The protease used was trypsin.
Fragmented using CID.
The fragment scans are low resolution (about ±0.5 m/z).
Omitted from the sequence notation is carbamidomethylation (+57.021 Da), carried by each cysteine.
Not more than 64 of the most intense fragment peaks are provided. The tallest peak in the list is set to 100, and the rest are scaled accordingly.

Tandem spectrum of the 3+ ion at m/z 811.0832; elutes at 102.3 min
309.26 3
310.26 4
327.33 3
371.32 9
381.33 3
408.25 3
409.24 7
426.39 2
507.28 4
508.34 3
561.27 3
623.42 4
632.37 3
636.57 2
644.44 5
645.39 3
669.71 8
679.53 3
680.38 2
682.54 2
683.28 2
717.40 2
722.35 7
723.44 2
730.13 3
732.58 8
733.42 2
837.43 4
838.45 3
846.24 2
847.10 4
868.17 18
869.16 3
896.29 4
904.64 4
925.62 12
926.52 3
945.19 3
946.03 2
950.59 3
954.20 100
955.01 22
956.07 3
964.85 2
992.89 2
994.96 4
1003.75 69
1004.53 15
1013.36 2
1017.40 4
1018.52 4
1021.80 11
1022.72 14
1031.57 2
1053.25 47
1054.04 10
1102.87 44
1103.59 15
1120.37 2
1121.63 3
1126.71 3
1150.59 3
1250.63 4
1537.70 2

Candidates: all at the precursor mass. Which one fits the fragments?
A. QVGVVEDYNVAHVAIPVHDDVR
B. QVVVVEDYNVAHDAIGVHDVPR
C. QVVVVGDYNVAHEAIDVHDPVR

C; QVVVVGDYNVAHEAIDVHDPVR. b and y ions matched in the spectrum: 11 for A, 10 for B and 18 for C.

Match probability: 99%
Marked peaks:
| m/z | ion |
|---|---|
| 954.20 | y17++ |
| 1003.75 | y18++ |
| 1053.25 | y19++ |
| 1102.87 | y20++ |
| 868.17 | y15++ |
| 925.62 | y16++ |
| 1021.80 | y9+ |
| 371.32 | y3+ |
| 669.71 | y18+++ |
| 732.58 | b14-H2O++ |
| 722.35 | y6+ |
| 409.24 | b4-NH3+ |
| 644.44 | y11++ |
| 310.26 | b3-NH3+ |
| 623.42 | y5+ |
| 837.43 | y7+ |
| 408.25 | b4-H2O+ |
| 679.53 | b7-H2O+ |
| 309.26 | b3-H2O+ |
| 950.59 | y8+ |
| 1150.59 | y10+ |
| 327.33 | b3+ |
| 1126.71 | b11-H2O+ |
| 723.44 | y6+ isotope |
| 426.39 | b4+ |